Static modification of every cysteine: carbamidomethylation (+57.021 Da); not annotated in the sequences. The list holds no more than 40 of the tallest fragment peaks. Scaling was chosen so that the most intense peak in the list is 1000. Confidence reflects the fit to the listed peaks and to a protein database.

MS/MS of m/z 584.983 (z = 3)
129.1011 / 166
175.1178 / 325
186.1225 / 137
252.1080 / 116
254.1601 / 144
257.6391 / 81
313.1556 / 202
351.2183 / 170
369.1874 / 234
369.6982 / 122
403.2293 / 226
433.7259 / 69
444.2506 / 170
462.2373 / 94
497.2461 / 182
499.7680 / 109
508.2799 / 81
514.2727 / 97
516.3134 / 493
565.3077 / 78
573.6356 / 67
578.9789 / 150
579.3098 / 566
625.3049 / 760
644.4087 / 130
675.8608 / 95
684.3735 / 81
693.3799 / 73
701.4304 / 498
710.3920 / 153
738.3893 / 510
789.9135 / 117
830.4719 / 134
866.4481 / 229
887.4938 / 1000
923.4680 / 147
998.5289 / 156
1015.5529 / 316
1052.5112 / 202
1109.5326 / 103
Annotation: 175.1178 y1, 186.1225 internal GK, 254.1601 b2, 313.1556 b5^2, 351.2183 y6^2, 369.1874 b3, 369.6982 b6^2, 403.2293 y3, 433.7259 b7^2, 444.2506 y8^2, 462.2373 b8^2, 497.2461 b4, 499.7680 y9-17^2, 508.2799 y9^2, 516.3134 y4, 578.9789 p-18^3, 579.3098 p-17^3, 625.3049 b5, 644.4087 y5, 675.8608 b12^2, 684.3735 y12-17^2, 701.4304 y6, 710.3920 a6, 738.3893 b6, 789.9135 b14^2, 830.4719 y7, 866.4481 b7, 887.4938 y8, 923.4680 b8, 998.5289 y9-17, 1015.5529 y9, 1052.5112 b9, 1109.5326 b10
Rank 1: RPDQQLQGEGKIIDR, 0.99
Mods: none
Elemental formula: C73H125N25O25
Calculated monoisotopic mass: 1751.9278 Da
Bonds covered: 12 of 14
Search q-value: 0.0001
Source protein: SERPINE1 mRNA-binding protein 1 (SERBP1, Q8NC51)
Position in protein: 112-126
Measured neutral mass: 1751.927 Da

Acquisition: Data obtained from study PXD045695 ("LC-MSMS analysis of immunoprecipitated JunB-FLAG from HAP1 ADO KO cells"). The sample under study is from Homo sapiens. Conditions of this sample: strain: HAP1; material: cells; genotype: ADO knockout, transfected with JUNB-FLAG plasmid; health: chronic myelogenous leukemia derived cell line; treatment: non-targeting control siRNA; dose: 25 nM siRNA; medium: IMDM; extract: JUNB-FLAG immunoprecipitation (Flag-Trap), Arg-C digest. Fragmentation: HCD; instrument: Orbitrap Eclipse.